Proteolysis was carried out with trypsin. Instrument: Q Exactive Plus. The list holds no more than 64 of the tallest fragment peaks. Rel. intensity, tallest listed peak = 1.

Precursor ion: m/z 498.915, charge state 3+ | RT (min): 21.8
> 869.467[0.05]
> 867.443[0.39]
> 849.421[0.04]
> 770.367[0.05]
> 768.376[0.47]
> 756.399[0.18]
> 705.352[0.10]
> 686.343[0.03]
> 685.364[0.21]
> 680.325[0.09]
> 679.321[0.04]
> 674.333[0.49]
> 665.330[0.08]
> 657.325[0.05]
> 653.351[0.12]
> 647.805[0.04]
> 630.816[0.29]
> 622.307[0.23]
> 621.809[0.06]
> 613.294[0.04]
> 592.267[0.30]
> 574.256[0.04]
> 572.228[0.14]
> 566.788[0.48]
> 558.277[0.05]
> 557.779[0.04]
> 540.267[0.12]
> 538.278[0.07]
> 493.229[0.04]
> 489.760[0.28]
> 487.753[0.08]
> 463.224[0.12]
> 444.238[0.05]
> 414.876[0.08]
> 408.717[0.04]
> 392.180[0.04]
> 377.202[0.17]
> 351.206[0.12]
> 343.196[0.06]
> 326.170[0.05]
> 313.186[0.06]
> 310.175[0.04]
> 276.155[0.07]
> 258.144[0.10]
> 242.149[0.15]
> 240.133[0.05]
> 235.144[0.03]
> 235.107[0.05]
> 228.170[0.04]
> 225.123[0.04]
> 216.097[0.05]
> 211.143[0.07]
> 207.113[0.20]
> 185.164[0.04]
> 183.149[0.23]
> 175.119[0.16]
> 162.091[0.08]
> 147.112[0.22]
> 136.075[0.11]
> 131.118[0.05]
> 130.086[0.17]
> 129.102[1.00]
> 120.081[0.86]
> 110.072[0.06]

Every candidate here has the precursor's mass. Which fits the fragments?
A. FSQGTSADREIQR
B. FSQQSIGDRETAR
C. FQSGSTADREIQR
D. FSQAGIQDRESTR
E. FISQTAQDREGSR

A; FSQGTSADREIQR.

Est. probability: 0.99
Fragment ions:
ion	m/z
imm F	120.08
y1	175.12
a2	207.11
b2	235.11
y5(2+)	351.21
y6(2+)	408.72
y7(2+)	444.24
y8(2+)	487.75
y9(2+)	538.28
y10-H2O(2+)	557.78
y10-NH3(2+)	558.28
y10(2+)	566.79
y11-H2O(2+)	621.81
y11-NH3(2+)	622.31
y11(2+)	630.82
y12-H2O(2+)	665.33
y12(2+)	674.33